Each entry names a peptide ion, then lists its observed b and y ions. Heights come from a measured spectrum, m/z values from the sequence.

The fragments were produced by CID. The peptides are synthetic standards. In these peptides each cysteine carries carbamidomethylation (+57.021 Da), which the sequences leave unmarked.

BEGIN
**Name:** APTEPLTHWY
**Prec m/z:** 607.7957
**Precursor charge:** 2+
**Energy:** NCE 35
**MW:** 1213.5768
182.081; 2 "y1"
270.145; 4 "b3"
368.160; 11 "y2"
399.187; 23 "b4"
408.706; 20 "y6^2+"
424.219; 7 "b8^2+"
505.219; 11 "y3"
517.259; 34 "b9^2+"
523.751; 4 "y8^2+"
572.277; 52 "y9^2+"
710.372; 2 "b7"
719.351; 4 "y5"
816.404; 100 "y6"
847.431; 27 "b8"
945.446; 7 "y7"
1033.510; 2 "b9"
1046.494; 17 "y8"
END

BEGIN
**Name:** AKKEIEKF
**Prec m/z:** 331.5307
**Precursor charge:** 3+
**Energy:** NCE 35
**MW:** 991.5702
166.086; 14 "y1"
268.658; 14 "y4^2+"
294.181; 29 "y2"
397.226; 7 "y6^2+"
414.253; 21 "b7^2+"
423.224; 100 "y3"
461.274; 14 "y7^2+"
END

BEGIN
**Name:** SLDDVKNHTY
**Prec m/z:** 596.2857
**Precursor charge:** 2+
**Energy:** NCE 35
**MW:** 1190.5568
201.123; 14 "b2"
283.129; 19 "y2"
316.150; 8 "b3"
381.201; 6 "y6^2+"
420.188; 6 "y3"
431.177; 17 "b4"
438.714; 8 "y7^2+"
455.225; 19 "b8^2+"
496.228; 53 "y8^2+"
505.749; 100 "b9^2+"
530.246; 11 "b5"
534.231; 11 "y4"
552.770; 6 "y9^2+"
662.326; 28 "y5"
761.394; 19 "y6"
772.384; 6 "b7"
876.421; 11 "y7"
909.442; 33 "b8"
991.448; 28 "y8"
END

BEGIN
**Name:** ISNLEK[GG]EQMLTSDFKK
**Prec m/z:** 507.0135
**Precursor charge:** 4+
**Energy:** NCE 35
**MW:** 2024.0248
201.123; 3 "b2"
211.642; 2 "y3^2+"
312.671; 2 "y5^2+"
315.166; 3 "b3"
363.195; 3 "y6^2+"
400.219; 3 "b6^2+"
419.737; 5 "y7^2+"
422.276; 2 "y3"
428.250; 3 "b4"
464.740; 2 "b7^2+"
485.257; 8 "y8^2+"
490.254; 9 "y11^3+"
528.770; 4 "b8^2+"
533.268; 2 "y12^3+"
537.303; 2 "y4"
549.287; 5 "y9^2+"
557.293; 3 "b5"
570.963; 11 "y13^3+"
594.290; 6 "b9^2+"
608.977; 11 "y14^3+"
613.808; 12 "y10^2+"
624.335; 7 "y5"
626.980; 5 "b15^3+"
637.988; 100 "y15^3+"
650.832; 2 "b10^2+"
725.383; 8 "y6"
734.877; 3 "y11^2+"
799.431; 6 "b6"
802.385; 1 "b13^2+"
838.467; 1 "y7"
855.940; 2 "y13^2+"
END

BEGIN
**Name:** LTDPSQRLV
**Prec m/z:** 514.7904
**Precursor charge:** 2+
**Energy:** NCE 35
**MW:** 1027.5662
215.139; 21 "b2"
231.170; 2 "y2"
301.685; 2 "y5^2+"
330.166; 26 "b3"
350.211; 23 "y6^2+"
387.271; 7 "y3"
399.709; 5 "b7^2+"
407.725; 57 "y7^2+"
427.219; 1 "b4"
456.251; 65 "b8^2+"
458.248; 8 "y8^2+"
602.362; 6 "y5"
642.309; 3 "b6"
699.415; 100 "y6"
798.410; 5 "b7"
814.442; 73 "y7"
911.495; 3 "b8"
915.489; 4 "y8"
END

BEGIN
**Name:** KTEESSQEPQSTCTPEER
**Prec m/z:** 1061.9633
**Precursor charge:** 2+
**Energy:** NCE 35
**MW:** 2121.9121
304.162; 2 "y2"
488.235; 2 "b4"
530.257; 17 "y4"
575.267; 1 "b5"
631.305; 6 "y5"
662.299; 2 "b6"
790.358; 6 "b7"
791.335; 15 "y6"
892.383; 13 "y7"
919.400; 36 "b8"
979.415; 14 "y8"
997.916; 3 "y17^2+"
1016.453; 3 "b9"
1107.474; 2 "y9"
1144.512; 7 "b10"
1204.526; 100 "y10"
1231.544; 4 "b11"
1332.591; 3 "b12"
1333.569; 20 "y11"
1461.627; 3 "y12"
1492.622; 2 "b13"
1548.659; 7 "y13"
1593.670; 8 "b14"
1635.692; 9 "y14"
1764.734; 3 "y15"
1819.765; 3 "b16"
1893.777; 1 "y16"
1948.808; 3 "b17"
END